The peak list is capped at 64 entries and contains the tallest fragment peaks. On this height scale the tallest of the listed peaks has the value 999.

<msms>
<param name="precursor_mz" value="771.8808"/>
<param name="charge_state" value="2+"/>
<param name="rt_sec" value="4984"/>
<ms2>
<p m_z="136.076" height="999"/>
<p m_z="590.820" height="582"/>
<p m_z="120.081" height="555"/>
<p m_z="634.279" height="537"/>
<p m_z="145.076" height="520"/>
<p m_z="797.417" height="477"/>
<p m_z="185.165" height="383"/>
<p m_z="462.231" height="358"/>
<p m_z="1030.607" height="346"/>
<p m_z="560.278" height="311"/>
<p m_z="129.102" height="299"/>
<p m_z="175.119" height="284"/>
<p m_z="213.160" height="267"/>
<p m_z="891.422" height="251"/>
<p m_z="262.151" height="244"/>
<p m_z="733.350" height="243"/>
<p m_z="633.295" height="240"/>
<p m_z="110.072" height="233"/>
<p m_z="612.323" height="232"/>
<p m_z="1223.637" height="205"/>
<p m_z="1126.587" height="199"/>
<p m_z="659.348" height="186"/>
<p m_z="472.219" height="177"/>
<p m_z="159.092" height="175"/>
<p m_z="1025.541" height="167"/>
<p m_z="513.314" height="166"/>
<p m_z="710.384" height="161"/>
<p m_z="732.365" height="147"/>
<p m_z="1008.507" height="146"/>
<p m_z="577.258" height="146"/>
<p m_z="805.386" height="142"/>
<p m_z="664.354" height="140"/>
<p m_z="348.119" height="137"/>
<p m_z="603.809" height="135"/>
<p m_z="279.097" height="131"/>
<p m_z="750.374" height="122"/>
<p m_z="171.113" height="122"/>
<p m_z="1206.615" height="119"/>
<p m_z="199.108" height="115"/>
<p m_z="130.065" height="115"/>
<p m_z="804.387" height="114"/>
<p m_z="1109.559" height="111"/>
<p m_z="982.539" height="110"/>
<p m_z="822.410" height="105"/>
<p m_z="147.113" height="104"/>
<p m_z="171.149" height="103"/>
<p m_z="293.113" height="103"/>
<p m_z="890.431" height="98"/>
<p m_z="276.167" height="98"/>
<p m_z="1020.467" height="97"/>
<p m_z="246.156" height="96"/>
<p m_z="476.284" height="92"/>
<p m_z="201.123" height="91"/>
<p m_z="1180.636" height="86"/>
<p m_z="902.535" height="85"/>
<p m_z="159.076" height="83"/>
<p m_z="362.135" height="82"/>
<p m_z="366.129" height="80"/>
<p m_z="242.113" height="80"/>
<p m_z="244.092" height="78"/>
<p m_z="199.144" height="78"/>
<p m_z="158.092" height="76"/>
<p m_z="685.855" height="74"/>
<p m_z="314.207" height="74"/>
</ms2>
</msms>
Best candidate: GDFPTGK(+43.01)SSFSITR
How sure: fairly high
Next best: none
Theoretical neutral mass: 1541.7474 Da; Mass error: -0.2 ppm; Explained intensity: 25%; Bonds covered: 9 of 13; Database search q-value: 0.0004; Species: Homo sapiens; Stretches of unproven order: G1-D2, G6-K7, S9-F10, S11-I12
Fragment assignments: 120.081 -> F immonium; 158.092 -> y1-NH3; 175.119 -> y1; 276.167 -> y2; 476.284 -> y4; 603.809 -> y11-NH3^2; 612.323 -> y11^2; 685.855 -> y12^2; 710.384 -> y6; 797.417 -> y7; 1008.507 -> y9-NH3; 1025.541 -> y9; 1109.559 -> y10-NH3; 1126.587 -> y10; 1206.615 -> y11-NH3; 1223.637 -> y11

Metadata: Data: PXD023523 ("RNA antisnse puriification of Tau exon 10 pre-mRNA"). Sample organism: Homo sapiens. Conditions of this sample: strain: SH-SY5Y; material: cells; genotype: stably expressing Tau minigene; treatment: Tau minigene pre-mRNA probe pull-down; extract: RNA antisense purification after UV crosslinking. The proteins had been digested by trypsin. Peptides were fragmented with HCD and the spectra were recorded on Q Exactive HF.